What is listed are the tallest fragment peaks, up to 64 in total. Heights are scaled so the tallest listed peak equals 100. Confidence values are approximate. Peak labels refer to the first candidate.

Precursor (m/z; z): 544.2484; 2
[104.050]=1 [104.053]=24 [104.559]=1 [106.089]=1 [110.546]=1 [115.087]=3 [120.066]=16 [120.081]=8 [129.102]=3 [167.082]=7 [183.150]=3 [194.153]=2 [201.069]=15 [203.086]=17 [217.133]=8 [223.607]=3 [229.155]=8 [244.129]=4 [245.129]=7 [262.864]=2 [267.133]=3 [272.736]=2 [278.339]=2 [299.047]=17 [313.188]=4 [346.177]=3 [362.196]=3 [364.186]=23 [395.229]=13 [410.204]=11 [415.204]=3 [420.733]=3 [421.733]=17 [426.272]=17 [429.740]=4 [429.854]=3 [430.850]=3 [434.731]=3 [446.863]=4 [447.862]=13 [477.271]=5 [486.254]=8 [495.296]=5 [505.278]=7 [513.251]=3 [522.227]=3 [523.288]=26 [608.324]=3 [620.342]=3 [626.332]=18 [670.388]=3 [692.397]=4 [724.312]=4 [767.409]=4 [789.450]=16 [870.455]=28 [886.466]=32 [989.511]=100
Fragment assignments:
120.07,y1 +T
267.13,y2 +F
364.19,y3 +P
477.27,y4 +I
692.40,y6 +SK
789.45,y7 +P
395.23,y7++
299.05,b2 +MS(+79.97)
724.31,b6
346.18,y3-H2O
429.74,y8-H3PO4++
201.07,b2-H3PO4
513.25,b5-H3PO4
626.33,b6-H3PO4
362.20,b7-H3PO4++
870.46,b8-H3PO4
313.19,int(PSK)
426.27,int(PSKI)
670.39,int(PSKIPF)
104.05,Imm-M
120.08,Imm-F
Likeliest peptide: MS(+79.97)PSKIPFT 0.99
Calculated mass: 1086.4821 Da | Matched intensity: 41% | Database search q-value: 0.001 | Protein match: Uncharacterized protein (A0A913XL75) | Protein positions: 159-167 | Stretches of unproven order: M1-S2, S4-K5

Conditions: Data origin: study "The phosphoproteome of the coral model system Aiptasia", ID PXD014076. Species of origin: Exaiptasia diaphana. Conditions of this sample: material: whole anemones; extract: TiO2 phosphopeptide enrichment after high pH fractionation. Digest: trypsin. These are deconvoluted peaks, so an ion of higher charge, the precursor included, can appear at its 1+ m/z.